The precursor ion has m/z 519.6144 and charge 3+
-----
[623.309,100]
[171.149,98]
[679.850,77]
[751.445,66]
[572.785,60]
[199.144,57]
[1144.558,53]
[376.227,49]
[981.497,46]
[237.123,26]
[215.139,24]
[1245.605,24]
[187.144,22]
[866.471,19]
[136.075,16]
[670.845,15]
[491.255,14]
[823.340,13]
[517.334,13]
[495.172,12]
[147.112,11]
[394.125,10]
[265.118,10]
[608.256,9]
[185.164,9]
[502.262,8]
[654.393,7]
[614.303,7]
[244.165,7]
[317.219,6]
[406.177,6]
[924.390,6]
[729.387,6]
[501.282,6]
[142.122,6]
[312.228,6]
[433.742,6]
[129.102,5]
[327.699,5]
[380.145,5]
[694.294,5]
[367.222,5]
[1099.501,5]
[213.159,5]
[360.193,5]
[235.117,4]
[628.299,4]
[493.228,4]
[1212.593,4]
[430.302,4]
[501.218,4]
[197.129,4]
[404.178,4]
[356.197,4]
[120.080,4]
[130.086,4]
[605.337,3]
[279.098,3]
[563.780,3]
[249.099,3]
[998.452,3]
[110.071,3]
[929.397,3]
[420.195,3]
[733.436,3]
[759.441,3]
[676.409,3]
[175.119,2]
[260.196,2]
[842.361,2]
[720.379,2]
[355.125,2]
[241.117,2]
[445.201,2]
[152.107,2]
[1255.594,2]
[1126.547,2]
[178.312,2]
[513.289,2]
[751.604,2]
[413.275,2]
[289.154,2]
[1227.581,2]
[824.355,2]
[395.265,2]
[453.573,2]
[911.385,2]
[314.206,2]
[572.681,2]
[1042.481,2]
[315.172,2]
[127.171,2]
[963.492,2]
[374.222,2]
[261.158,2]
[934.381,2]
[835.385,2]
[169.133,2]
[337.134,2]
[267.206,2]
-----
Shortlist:
1. VVITYDDPHSLGLK (99%)
Chemical formula: C71H113N17O22 | Calculated mass: 1555.8246 Da | Intensity explained: 85% | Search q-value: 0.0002 | Order not fixed by the main ion series: none
Matched peaks: 147.112 -> y_1; 260.196 -> y_2; 317.219 -> y_3; 430.302 -> y_4; 517.334 -> y_5; 654.393 -> y_6; 327.699 -> y_6^2; 751.445 -> y_7; 376.227 -> y_7^2; 866.471 -> y_8; 433.742 -> y_8^2; 981.497 -> y_9; 491.255 -> y_9^2; 1144.558 -> y_10; 572.785 -> y_10^2; 1245.605 -> y_11; 623.309 -> y_11^2; 679.850 -> y_12^2; 729.387 -> y_13^2; 199.144 -> b_2; 312.228 -> b_3; 413.275 -> b_4; 129.102 -> y_1-18; 130.086 -> y_1-17; 733.436 -> y_7-18; 367.222 -> y_7-18^2; 963.492 -> y_9-18; 1126.547 -> y_10-18; 563.780 -> y_10-18^2; 614.303 -> y_11-18^2; 670.845 -> y_12-18^2; 720.379 -> y_13-18^2; 395.265 -> b_4-18; 171.149 -> a_2; 185.164 -> internal VI-28; 187.144 -> internal IT-28; 197.129 -> internal IT-18; 213.159 -> internal VI; 215.139 -> internal IT; 235.117 -> internal PH; 237.123 -> internal TY-28; 265.118 -> internal TY; 279.098 -> internal YD; 314.206 -> internal VIT; 380.145 -> internal TYD; 394.125 -> internal YDD; 493.228 -> internal ITYD; 495.172 -> internal TYDD; 605.337 -> internal PHSLGL; 110.071 -> immonium H; 136.075 -> immonium Y

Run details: Species in the dataset: Yarrowia lipolytica and Rhodotorula toruloides. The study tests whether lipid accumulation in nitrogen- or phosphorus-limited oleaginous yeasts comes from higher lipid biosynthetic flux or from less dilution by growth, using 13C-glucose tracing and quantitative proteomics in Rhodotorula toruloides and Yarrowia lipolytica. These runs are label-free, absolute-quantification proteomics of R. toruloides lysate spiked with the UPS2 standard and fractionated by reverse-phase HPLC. Sample conditions: strain: IFO0880; material: cells; method: label-free data-dependent acquisition, Orbitrap Fusion Lumos. Proteolysis was carried out with trypsin. Method used for fragmentation: HCD.